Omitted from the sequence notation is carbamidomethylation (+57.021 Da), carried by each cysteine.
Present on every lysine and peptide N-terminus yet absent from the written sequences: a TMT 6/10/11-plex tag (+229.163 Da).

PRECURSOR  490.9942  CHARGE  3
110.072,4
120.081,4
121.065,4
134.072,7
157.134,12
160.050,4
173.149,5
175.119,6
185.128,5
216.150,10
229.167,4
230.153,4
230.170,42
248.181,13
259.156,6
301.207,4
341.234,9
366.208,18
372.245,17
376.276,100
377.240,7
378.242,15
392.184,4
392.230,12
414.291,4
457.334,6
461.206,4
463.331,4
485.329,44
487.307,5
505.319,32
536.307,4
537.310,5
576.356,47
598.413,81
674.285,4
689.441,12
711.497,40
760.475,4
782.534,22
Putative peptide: ALAIIDRLK
Estimated confidence: confident
Modifications: only the fixed ones; Precursor error: -6.2 ppm; Bond coverage: 6 of 8; Measured neutral mass: 1469.961 Da
Fragment annotation:
y1 376.276
b1 301.207
b2 414.291
b3 485.329
b4 598.413
b5 711.497
a3 457.334
int(LA-CO) 157.134
int(LA) 185.128
whole tag 230.170

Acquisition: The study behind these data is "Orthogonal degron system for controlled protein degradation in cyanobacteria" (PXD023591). Species: Synechococcus elongatus PCC 7942 = FACHB-805. Acetone precipitation, TFE-assisted reduction/alkylation, trypsin/LysC digestion, C18 StageTip cleanup, TMT labelling and pooling; nanoLC C18 125-min gradient on Q Exactive HF-X, top-15 HCD DDA. The sample was digested using trypsin.